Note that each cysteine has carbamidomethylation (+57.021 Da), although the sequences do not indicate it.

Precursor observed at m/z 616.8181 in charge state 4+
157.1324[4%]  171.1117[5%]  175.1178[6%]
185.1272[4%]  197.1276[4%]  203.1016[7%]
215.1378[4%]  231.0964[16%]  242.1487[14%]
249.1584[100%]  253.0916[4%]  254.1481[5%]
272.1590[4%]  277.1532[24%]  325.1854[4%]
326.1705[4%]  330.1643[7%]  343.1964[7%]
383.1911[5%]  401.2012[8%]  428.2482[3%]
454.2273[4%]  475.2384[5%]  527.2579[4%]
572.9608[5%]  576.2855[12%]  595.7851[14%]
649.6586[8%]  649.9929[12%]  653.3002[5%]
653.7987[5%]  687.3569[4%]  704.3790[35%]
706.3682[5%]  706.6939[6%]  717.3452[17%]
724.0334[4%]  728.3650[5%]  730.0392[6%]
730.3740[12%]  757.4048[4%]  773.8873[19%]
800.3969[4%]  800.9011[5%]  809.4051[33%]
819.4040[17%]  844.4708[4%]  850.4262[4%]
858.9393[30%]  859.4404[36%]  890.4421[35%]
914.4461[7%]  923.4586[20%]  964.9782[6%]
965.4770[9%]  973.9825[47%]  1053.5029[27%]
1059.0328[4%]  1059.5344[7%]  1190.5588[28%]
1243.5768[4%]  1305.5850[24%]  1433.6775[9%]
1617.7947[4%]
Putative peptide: YLAGITEVALKDHYADKTNWR
Est. probability: 99%
Mods: none
Monoisotopic mass: 2463.2547 Da
Mass error: -4.6 ppm
Matched intensity: 94%
Protein match: DUF2797 domain-containing protein (Fjoh_1714, A5FJ82)
Location: 147-167
Taxon: Flavobacterium johnsoniae
Fragment assignments:
mz,ion
249.1584,a2+
973.9825,y16++
859.4404,y14++ 13C
704.3790,y5+
890.4421,y7+
809.4051,y13++
858.9393,y14++
1190.5588,y9+
1053.5029,y8+
277.1532,b2+
1305.5850,y10+
923.4586,y15++
773.8873,y12++
819.4040,y6+
717.3452,y11++
231.0964,int(TE)
595.7851,y9++
242.1487,int(LAG)
730.3740,b7-H2O+
649.9929,y16+++ 13C
576.2855,y4+
1433.6775,y11+
965.4770,y16-NH3++
649.6586,y16+++
401.2012,y6-H2O++
1059.5344,y18++ 13C
343.1964,int(AGIT)
914.4461,y15-H2O++
203.1016,int(TE-CO)
330.1643,int(TEV)
730.0392,y19+++
964.9782,y16-H2O++
175.1178,y1+
254.1481,int(GIT-H2O)
475.2384,y3+
171.1117,int(GI)
800.9011,y13-H2O++ 13C
653.7987,y10++ 13C
653.3002,y10++
572.9608,y14+++
1059.0328,y18++
157.1324,int(LA-CO)
850.4262,y14-NH3++
215.1378,int(IT)
272.1590,int(GIT)
253.0916,int(DH)
185.1272,int(LA)
197.1276,int(IT-H2O)
527.2579,y8++
800.3969,y13-H2O++
687.3569,y17+++
1617.7947,y13+
428.2482,int(ALKD)

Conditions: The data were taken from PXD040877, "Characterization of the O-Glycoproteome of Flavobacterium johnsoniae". The biological source of the sample is Flavobacterium johnsoniae UW101. The sample: strain: UW101; material: soluble fraction; extract: SDS-PAGE gel bands, trypsin digest. Enzyme used for proteolysis: trypsin. Mass spectrometer: Orbitrap Fusion Lumos.